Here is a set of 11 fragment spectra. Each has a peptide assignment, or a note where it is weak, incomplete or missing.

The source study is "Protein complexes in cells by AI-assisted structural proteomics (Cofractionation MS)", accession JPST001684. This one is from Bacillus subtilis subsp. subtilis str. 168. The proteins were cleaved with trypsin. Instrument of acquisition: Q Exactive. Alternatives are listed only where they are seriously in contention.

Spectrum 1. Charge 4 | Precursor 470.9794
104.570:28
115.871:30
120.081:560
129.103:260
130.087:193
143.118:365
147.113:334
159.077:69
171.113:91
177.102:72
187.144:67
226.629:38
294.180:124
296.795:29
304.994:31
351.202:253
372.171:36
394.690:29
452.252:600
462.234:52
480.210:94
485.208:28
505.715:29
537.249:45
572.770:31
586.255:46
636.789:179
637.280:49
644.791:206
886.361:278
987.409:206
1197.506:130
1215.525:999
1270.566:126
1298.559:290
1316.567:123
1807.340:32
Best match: AVASSFGLDTIDTLTGFK, carrying a calcium ion in place of two protons (+37.947 Da) at an undetermined site (prob. 0.90)
Annotation:
120.081,imm(F)
129.103,y1-H2O
130.087,y1-NH3
143.118,a2
147.113,y1
159.077,internal AS
171.113,b2
226.629,y4 2+
294.180,y2
351.202,y3
452.252,y4
886.361,b9
987.409,b10
1197.506,b12-H2O
1215.525,b12
1298.559,b13-H2O
1316.567,b13

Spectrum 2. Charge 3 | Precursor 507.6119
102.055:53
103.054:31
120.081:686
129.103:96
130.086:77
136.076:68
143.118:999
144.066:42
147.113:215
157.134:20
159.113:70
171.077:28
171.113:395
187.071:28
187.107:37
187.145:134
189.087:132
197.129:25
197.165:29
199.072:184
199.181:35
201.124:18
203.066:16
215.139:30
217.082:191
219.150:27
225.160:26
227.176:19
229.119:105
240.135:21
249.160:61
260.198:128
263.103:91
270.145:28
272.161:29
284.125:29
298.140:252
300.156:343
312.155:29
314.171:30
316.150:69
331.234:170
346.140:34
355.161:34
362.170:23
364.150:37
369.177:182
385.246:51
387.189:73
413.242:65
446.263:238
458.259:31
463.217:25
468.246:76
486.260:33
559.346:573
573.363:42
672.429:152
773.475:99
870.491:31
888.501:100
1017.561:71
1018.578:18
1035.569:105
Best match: not identified

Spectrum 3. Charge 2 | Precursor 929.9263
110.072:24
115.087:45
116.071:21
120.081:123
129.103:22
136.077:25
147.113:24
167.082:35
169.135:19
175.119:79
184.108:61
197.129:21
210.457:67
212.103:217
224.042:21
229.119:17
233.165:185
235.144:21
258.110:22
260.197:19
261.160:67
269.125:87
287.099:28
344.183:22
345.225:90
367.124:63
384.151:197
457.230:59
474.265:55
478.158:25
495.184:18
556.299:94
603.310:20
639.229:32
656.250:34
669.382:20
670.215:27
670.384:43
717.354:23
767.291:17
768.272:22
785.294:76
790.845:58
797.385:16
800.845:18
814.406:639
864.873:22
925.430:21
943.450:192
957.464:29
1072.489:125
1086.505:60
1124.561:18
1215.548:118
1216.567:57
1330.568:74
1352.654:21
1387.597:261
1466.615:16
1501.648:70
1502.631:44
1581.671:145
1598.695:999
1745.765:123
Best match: IFPNGDE(+14.02)EEPNEEGLR (prob. 0.50); or IFPNGDEE(+14.02)EPNEEGLR (prob. 0.35)
These differ only in where the modification sits.
Annotation (first sequence):
120.081,imm(F)
175.119,y1
184.108,internal PN-CO
212.103,internal PN
233.165,a2
261.160,b2
269.125,internal PNG
287.099,internal NGD
345.225,y3
384.151,internal PNGD
474.265,y4
603.310,y5
656.250,internal PNGDE(+14.02)E
717.354,y6
790.845,y14-H2O 2+
797.385,y7-NH3
814.406,y7
864.873,y15-NH3 2+
943.450,y8
1072.489,y9
1215.548,y10
1330.568,y11
1387.597,y12
1501.648,y13
1581.671,y14-NH3
1598.695,y14
1745.765,y15

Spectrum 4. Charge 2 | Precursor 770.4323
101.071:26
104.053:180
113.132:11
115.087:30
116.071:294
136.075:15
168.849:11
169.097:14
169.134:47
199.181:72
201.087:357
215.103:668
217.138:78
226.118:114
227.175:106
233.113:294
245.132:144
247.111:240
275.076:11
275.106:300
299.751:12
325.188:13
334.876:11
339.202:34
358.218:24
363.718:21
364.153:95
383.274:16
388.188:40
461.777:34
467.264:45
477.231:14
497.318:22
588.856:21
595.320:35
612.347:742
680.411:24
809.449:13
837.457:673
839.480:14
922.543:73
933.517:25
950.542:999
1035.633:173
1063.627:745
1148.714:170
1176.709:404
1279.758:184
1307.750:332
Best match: RLLNDPQLILME(+14.02)A (prob. 0.90)
Mods: methylation on E12 | Molecular formula: C68H118N18O20S | Cleavages seen: 8 of 12 | Order not shown by the fragments: R1-L3, P6-Q7, E12-A13
Annotation:
101.071,imm(Q)
104.053,imm(M)
199.181,internal LL-CO
215.103,y2-H2O
217.138,internal LM-CO
226.118,internal PQ
227.175,internal LL
233.113,y2
245.132,internal LM
247.111,internal ME(+14.02)-CO
275.106,internal ME(+14.02)
339.202,internal PQL
358.218,internal ILM
364.153,y3
383.274,b3
388.188,internal LME(+14.02)
467.264,b8-NH3 2+
497.318,b4
588.856,b10 2+
595.320,b5-NH3
612.347,b5
837.457,b7
922.543,a8
933.517,b8-NH3
950.542,b8
1035.633,a9
1063.627,b9
1148.714,a10
1176.709,b10
1279.758,a11
1307.750,b11

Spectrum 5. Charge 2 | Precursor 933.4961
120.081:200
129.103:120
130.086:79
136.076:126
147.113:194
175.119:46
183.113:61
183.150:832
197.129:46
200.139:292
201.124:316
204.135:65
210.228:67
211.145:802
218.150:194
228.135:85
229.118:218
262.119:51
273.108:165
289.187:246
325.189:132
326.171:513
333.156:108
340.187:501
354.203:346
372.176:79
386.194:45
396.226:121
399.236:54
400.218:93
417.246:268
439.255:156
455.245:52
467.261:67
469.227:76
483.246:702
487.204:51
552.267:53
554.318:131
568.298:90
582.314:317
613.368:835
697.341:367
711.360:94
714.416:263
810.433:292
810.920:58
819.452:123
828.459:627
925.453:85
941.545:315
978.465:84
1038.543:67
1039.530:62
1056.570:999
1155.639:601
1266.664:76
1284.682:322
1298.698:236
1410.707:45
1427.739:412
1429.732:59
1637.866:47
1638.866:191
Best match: DLPLE(+14.02)EVDINTPVQAAK (prob. 0.80); or DLPLEE(+14.02)VDINTPVQAAK (prob. 0.10)
These differ only in where the modification sits.
Annotation (first sequence):
129.103,y1-H2O
130.086,y1-NH3
147.113,y1
183.150,internal LP-CO
197.129,internal PV
200.139,y2-H2O
201.124,a2
211.145,internal LP
218.150,y2
228.135,internal IN
229.118,b2
273.108,internal E(+14.02)E
289.187,y3
325.189,internal PVQ
326.171,b3
354.203,internal PLE(+14.02)
372.176,internal E(+14.02)EV
386.194,internal LE(+14.02)E
396.226,internal PVQA
399.236,y4-H2O
400.218,y4-NH3
417.246,y4
439.255,b4
467.261,internal PVQAA
483.246,internal PLE(+14.02)E
487.204,internal E(+14.02)EVD
554.318,a5
582.314,b5
613.368,y6
697.341,internal PLE(+14.02)EVD
711.360,b6
714.416,y7
810.433,b7
828.459,y8
925.453,b8
941.545,y9
1038.543,b9
1056.570,y10
1155.639,y11
1266.664,y12-H2O
1284.682,y12
1410.707,y13-NH3
1427.739,y13
1637.866,y15

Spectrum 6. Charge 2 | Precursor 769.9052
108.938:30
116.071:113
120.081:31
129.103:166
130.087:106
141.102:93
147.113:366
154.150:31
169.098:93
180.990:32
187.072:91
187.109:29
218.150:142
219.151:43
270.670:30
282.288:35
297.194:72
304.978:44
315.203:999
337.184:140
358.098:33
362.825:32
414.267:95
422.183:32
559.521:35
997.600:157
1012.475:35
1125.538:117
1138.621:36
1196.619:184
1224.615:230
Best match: EGLTFDDVLLVPAK and a sodium ion in place of a proton (+21.982 Da), position not fixed by the fragments (prob. 0.90)
Annotation:
120.081,imm(F)
129.103,y1-H2O
130.087,y1-NH3
141.102,internal PA-CO
147.113,y1
169.098,internal PA
187.072,b2
218.150,y2
297.194,y3-H2O
315.203,y3
414.267,y4
1012.475,b9
1125.538,b10
1138.621,y10
1196.619,a11
1224.615,b11

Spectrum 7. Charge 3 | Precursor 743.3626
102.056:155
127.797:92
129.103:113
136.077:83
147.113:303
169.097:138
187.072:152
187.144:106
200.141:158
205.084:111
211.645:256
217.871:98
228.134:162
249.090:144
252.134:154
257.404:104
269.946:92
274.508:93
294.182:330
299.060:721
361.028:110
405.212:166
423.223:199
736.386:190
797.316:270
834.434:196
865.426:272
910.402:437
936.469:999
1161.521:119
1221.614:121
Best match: M(+15.99)ENGIVDLPATLAEALEEFK + a sodium ion in place of a proton (+21.982 Da) (site open) (prob. 0.90)
Annotation:
102.056,imm(E)
129.103,y1-H2O
147.113,y1
169.097,internal PA
249.090,a2
294.182,y2
405.212,y3-H2O
423.223,y3
736.386,y6
797.316,b7
834.434,y15 2+
865.426,y7
910.402,b8
936.469,y8
1161.521,b11-H2O
1221.614,y11

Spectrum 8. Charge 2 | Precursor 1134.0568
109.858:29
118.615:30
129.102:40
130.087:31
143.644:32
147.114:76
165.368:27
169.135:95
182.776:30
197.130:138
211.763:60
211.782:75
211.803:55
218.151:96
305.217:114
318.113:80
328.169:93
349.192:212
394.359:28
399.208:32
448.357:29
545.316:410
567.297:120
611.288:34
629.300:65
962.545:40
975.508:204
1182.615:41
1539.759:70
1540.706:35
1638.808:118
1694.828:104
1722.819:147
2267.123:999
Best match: MADPTIVEEVMNAVSIPVMAK with a sodium ion in place of a proton (+21.982 Da); the site is not settled (prob. 0.40); or another sequence or form (prob. 0.60)
Annotation:
129.102,y1-H2O
130.087,y1-NH3
147.114,y1
169.135,internal PV-CO
197.130,internal PV
218.151,y2
318.113,b3
328.169,internal PVM
349.192,y3
399.208,internal PVMA
545.316,y5
611.288,b6-H2O
629.300,b6
975.508,y18 2+
1539.759,y14
1694.828,a16
1722.819,b16
2267.123,prec

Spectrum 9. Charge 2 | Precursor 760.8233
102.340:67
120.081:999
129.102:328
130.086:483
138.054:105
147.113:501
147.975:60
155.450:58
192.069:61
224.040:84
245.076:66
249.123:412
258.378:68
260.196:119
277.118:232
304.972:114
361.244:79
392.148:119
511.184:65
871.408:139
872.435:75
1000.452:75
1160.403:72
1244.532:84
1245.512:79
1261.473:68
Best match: no peptide assigned

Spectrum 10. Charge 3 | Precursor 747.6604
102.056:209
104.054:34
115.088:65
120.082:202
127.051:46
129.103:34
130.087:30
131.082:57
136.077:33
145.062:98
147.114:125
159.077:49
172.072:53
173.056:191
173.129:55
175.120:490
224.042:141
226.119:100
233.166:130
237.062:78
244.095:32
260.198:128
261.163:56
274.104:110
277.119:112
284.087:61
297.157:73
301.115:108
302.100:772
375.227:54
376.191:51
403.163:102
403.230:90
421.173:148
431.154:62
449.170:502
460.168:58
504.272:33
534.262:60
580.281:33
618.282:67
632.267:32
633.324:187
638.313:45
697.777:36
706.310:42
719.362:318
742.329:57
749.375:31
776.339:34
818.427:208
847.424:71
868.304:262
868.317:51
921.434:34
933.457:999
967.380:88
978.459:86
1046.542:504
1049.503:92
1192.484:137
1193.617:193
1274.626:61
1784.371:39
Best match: ASENAEIDVPQAMVDTELDR, carrying a calcium ion in place of two protons (+37.947 Da) at an undetermined site (prob. 0.40); or another sequence or form (prob. 0.60)
Annotation:
102.056,imm(E)
104.054,imm(M)
131.082,a2
159.077,b2
175.120,y1
297.157,internal PQA
403.230,y3
580.281,y10-H2O 2+
633.324,y5
847.424,y7
868.304,b8
967.380,b9
978.459,y8
1049.503,y9
1192.484,b11
1274.626,y11

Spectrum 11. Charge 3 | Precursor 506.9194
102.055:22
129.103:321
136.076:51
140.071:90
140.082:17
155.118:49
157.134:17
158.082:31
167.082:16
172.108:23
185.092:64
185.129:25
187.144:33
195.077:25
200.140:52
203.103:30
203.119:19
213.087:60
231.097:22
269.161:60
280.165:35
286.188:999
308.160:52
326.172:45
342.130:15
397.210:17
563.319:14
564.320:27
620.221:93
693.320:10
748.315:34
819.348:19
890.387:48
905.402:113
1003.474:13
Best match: ETLAAKPDEYDPR(+14.02) (prob. 0.40); or another sequence or form (prob. 0.60)
Annotation:
102.055,a1
136.076,imm(Y)
157.134,internal LA-CO
172.108,y1-NH3
185.129,internal LA
200.140,internal AK
203.103,a2
213.087,b2-H2O
231.097,b2
269.161,y2-NH3
286.188,y2
326.172,b3-H2O
342.130,internal PDE
397.210,b4-H2O
620.221,internal PDEYD
693.320,y5
905.402,y7